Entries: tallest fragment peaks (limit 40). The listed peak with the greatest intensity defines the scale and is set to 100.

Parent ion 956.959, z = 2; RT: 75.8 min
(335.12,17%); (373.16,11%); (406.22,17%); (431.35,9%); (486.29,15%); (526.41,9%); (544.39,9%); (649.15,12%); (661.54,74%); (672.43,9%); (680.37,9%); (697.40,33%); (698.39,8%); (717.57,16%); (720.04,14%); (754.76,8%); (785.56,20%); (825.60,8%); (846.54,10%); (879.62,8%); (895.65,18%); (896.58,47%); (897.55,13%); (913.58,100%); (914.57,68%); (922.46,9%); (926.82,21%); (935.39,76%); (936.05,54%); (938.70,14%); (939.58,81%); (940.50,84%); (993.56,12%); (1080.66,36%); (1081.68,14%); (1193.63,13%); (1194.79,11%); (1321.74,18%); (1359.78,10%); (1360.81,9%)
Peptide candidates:
  [Carbamyl]-GYAAADGAISFEAQRNTK (90%)
Elemental formula: C81H125N25O29; Monoisotopic mass: 1911.9075 Da; Explained intensity: 26%; Bonds covered: 10 of 17; Protein match: DNA-entry nuclease inhibitor (nin, P12669); Organism: Bacillus subtilis; Order not shown by the fragments: G1-Y2, A5-D6, A13-K18
Peak assignments: 335.12 is b(3); 406.22 is b(4); 649.15 is b(7); 661.54 is y(12) 2+; 717.57 is y(6); 754.76 is y(14) 2+; 825.60 is y(16) 2+; 846.54 is y(7); 993.56 is y(8); 1080.66 is y(9); 1081.68 is y(9) isotope; 1193.63 is y(10); 1194.79 is y(10) isotope; 1321.74 is y(12)

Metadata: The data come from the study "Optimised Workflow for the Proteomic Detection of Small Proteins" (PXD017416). Sample source (organism): Bacillus subtilis subsp. subtilis str. 168. Sample details: strain: 168 trp+; material: cells; extract: Lys-C digest; method: LTQ Orbitrap Elite, CID. The peptide ions were fragmented by CID. Fragments were measured at unit resolution, so match them within 0.5 m/z.